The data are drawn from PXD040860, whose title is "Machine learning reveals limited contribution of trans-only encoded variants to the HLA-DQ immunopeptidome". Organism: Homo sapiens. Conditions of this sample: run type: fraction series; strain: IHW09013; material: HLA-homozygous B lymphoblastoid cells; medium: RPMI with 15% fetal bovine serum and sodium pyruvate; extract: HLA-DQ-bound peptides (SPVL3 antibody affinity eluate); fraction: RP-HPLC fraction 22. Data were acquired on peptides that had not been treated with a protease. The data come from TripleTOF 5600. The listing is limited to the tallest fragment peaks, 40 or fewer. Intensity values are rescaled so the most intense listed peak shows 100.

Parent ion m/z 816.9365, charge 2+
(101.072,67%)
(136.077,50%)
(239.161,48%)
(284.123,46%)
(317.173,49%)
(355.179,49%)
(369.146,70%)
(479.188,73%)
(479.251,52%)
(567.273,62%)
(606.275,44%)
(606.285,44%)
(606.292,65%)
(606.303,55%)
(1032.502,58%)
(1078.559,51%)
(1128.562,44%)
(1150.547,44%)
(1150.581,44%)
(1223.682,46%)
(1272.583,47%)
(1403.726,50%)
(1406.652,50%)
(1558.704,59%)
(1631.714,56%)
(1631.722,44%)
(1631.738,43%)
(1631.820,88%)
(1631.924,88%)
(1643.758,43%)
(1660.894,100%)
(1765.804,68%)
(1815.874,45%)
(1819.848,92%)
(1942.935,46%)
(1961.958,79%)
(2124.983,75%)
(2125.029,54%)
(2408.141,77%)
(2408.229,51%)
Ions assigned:
101.072: Imm-Q
479.251: y4
567.273: y10-NH3^2
1150.581: y10
1406.652: y12
Potential peptides:
  LLQQELTEAQKGFQ: 0.60
Measured neutral mass: 1631.858 Da